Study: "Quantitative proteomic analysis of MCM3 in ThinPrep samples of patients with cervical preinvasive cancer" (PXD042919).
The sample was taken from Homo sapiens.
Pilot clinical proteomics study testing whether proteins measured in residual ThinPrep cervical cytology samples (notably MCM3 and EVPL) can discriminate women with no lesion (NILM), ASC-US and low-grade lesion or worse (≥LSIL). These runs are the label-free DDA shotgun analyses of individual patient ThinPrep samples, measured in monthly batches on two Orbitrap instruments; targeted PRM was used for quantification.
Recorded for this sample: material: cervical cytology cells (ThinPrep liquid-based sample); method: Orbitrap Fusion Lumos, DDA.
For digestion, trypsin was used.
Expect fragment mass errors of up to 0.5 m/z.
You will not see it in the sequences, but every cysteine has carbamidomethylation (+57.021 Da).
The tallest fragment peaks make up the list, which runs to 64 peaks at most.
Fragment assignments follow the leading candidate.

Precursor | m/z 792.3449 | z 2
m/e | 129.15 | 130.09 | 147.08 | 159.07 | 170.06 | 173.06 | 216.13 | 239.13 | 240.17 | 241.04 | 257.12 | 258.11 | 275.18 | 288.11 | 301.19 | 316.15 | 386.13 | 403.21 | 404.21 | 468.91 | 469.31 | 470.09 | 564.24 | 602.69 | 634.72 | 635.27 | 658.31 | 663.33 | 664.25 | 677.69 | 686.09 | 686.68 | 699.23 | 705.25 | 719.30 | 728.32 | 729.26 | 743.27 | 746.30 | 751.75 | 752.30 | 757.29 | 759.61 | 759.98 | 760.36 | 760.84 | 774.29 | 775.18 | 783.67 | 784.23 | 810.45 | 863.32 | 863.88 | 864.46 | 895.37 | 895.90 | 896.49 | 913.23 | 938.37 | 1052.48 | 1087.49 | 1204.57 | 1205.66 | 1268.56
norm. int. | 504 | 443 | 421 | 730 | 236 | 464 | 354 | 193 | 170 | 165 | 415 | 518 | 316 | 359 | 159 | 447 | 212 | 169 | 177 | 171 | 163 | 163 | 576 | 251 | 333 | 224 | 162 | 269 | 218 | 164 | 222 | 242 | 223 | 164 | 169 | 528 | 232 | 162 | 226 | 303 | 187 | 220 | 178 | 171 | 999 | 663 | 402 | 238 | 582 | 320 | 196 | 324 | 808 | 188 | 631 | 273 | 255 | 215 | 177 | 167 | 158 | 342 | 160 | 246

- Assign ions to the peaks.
  - 147.08: y1 +K
- 275.18: y2 +Q
- 404.21: y3 +E
- 564.24: y4 +C
- 663.33: y5 +V
- 810.45: y6 +M[Oxidation]
- 938.37: y7 +K
- 1052.48: y8 +N
- 1268.56: y10 +SE
- 634.72: y10++
- 699.23: y11++ +E
- 316.15: b2 +WE
- 403.21: b3 +S
- 774.29: b6 +ENK
- 719.30: b11++
- 129.15: y1-H2O
- 257.12: y2-H2O
- 757.29: b6-NH3
- 288.11: a2
- 746.30: a6
- 386.13: y3-H2O or b3-NH3
- 783.67: prec-H2O++
- 775.18: b6 13C

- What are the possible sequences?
  WESENKM[Oxidation]VCEQK
Confidence in the match: 0.99

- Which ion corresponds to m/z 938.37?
  m/z 938.37 is assigned as y7, that is, the last 7 residues (KMVCEQK), charge 1+.